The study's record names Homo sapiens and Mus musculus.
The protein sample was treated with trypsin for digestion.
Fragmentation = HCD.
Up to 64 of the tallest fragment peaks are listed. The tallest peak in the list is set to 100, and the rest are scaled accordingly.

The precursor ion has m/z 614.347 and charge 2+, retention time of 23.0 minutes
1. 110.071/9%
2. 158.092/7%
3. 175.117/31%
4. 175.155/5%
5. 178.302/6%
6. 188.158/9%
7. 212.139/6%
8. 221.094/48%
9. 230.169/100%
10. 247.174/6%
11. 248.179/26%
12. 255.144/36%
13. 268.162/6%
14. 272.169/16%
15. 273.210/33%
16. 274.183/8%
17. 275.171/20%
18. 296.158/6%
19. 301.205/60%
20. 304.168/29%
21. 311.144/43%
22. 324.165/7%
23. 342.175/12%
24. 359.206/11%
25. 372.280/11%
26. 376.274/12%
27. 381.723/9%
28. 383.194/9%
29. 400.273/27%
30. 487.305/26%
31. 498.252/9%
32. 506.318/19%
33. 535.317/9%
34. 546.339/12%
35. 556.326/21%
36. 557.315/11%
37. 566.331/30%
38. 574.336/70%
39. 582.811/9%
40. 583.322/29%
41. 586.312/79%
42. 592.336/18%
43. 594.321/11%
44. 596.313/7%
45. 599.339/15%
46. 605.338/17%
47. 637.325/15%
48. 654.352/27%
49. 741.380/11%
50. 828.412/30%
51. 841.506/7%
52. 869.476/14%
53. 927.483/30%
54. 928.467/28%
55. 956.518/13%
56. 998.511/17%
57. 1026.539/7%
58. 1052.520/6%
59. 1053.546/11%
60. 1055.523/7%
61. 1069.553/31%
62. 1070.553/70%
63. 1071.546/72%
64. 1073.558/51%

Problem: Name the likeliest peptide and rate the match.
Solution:
* [+229.1629]-AVSSPPTSPR, almost certain

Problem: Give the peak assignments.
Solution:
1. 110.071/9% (?)
2. 158.092/7% (y1-NH3)
3. 175.117/31% (y1)
4. 175.155/5% (?)
5. 178.302/6% (?)
6. 188.158/9% (?)
7. 212.139/6% (?)
8. 221.094/48% (?)
9. 230.169/100% (tag ion)
10. 247.174/6% (?)
11. 248.179/26% (?)
12. 255.144/36% (y2-NH3)
13. 268.162/6% (?)
14. 272.169/16% (y2)
15. 273.210/33% (a1)
16. 274.183/8% (?)
17. 275.171/20% (?)
18. 296.158/6% (internal PPT)
19. 301.205/60% (b1)
20. 304.168/29% (?)
21. 311.144/43% (?)
22. 324.165/7% (?)
23. 342.175/12% (y3-NH3)
24. 359.206/11% (y3)
25. 372.280/11% (a2)
26. 376.274/12% (?)
27. 381.723/9% (?)
28. 383.194/9% (?)
29. 400.273/27% (b2)
30. 487.305/26% (b3)
31. 498.252/9% (?)
32. 506.318/19% (?)
33. 535.317/9% (?)
34. 546.339/12% (a4)
35. 556.326/21% (b4-H2O)
36. 557.315/11% (?)
37. 566.331/30% (?)
38. 574.336/70% (b4)
39. 582.811/9% (?)
40. 583.322/29% (?)
41. 586.312/79% (?)
42. 592.336/18% (?)
43. 594.321/11% (?)
44. 596.313/7% (?)
45. 599.339/15% (?)
46. 605.338/17% (p-H2O++)
47. 637.325/15% (y6-NH3)
48. 654.352/27% (y6)
49. 741.380/11% (y7)
50. 828.412/30% (y8)
51. 841.506/7% (?)
52. 869.476/14% (?)
53. 927.483/30% (y9)
54. 928.467/28% (?)
55. 956.518/13% (b8)
56. 998.511/17% (?)
57. 1026.539/7% (?)
58. 1052.520/6% (?)
59. 1053.546/11% (?)
60. 1055.523/7% (?)
61. 1069.553/31% (?)
62. 1070.553/70% (?)
63. 1071.546/72% (?)
64. 1073.558/51% (?)

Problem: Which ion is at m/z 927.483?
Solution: The peak at m/z 927.483 is assigned to y9, which represents the last 9 residues (VSSPPTSPR), charge 1+.